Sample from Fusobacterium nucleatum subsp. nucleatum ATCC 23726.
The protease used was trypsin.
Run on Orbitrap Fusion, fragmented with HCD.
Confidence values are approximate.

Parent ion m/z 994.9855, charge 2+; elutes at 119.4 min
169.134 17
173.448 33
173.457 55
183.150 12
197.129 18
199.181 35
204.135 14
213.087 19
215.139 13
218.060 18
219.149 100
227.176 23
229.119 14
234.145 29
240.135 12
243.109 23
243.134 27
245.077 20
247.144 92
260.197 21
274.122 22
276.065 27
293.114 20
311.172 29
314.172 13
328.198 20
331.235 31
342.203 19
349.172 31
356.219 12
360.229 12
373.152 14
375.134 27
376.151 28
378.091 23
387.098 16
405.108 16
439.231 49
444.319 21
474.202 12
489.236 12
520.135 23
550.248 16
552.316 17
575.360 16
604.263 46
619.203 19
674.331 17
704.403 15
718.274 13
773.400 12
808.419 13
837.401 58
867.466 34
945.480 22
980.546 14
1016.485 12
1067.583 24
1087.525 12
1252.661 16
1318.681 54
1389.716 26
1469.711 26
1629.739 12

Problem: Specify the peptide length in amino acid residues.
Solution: A total of 17 residues.

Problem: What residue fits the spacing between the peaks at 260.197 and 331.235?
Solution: Peak-to-peak difference 71.038; matches alanine (A), residue mass 71.037.

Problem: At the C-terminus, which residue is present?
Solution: It is lysine (K).

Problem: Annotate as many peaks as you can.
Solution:
260.20  y(2)
331.24  y(3)
444.32  y(4)
575.36  y(5)
704.40  y(6)
867.47  y(7)
980.55  y(8)
1067.58  y(9)
1252.66  y(11)
1469.71  y(13)
1629.74  y(14)
247.14  b(2)
360.23  b(3)
219.15  a(2)
378.09  int C[Carbamidomethyl]GC[Carbamidomethyl]

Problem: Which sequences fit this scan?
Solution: FVIC[Carbamidomethyl]GC[Carbamidomethyl]GQSIYEMLALK
Reliability: confident
Likely co-fragmented peptide: LLDEC[Carbamidomethyl]DVVVPVNQIAPYLHYVNEVGK/3 at m/z 995.18, with y(2) 204.14, b(2) 227.18, b(3) 342.20, y(7) 808.42, y(8) 945.48, y(11) 1318.68, y(12) 1389.72